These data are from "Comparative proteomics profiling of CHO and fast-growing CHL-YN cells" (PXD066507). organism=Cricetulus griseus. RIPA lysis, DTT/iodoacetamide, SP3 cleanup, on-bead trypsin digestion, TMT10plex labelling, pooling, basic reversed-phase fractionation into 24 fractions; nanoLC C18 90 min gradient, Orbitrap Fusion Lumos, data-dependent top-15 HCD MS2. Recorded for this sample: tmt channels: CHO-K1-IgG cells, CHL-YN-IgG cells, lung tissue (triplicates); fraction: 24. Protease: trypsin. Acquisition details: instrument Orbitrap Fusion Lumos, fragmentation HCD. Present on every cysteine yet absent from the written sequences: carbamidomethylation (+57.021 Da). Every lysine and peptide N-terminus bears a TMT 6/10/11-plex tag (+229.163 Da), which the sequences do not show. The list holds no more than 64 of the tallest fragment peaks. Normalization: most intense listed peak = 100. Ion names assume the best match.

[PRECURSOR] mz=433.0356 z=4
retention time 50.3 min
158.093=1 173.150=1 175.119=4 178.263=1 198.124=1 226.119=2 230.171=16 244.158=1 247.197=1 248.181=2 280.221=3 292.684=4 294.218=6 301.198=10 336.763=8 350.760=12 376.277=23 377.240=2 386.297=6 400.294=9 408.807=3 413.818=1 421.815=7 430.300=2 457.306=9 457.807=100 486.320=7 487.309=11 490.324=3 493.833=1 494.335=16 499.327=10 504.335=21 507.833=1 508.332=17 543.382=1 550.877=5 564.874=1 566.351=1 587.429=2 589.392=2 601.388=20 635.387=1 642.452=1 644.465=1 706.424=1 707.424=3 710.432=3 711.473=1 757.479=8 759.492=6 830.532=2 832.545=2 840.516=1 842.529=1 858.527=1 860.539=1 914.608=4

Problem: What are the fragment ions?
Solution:
| m/z | ion |
|---|---|
| 376.277 | y1 +K |
| 504.335 | y2 +Q |
| 601.388 | y3 +P |
| 301.198 | y3²⁺ |
| 587.429 | b1 +K |
| 294.218 | b1²⁺ |
| 350.760 | b2²⁺ +L |
| 400.294 | b3²⁺ +V |
| 914.608 | b4 +D |
| 457.807 | b4²⁺ |
| 508.332 | b5²⁺ +T |
| 564.874 | b6²⁺ +L |
| 487.309 | y2-NH3 |
| 244.158 | y2-NH3²⁺ |
| 292.684 | y3-NH3²⁺ |
| 499.327 | b5-H2O²⁺ |
| 198.124 | int PQ-CO |
| 226.119 | int PQ |
| 230.171 | cleaved tag |

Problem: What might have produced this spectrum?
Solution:
- KLVDTLPQK - firm

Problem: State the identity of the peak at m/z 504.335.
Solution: m/z 504.335 represents y2, namely the last 2 residues (QK), charge 1+.

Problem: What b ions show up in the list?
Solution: b1, b2, b3, b4, b5 and b6.

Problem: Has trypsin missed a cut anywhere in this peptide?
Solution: Yes: after K1 (1 in all).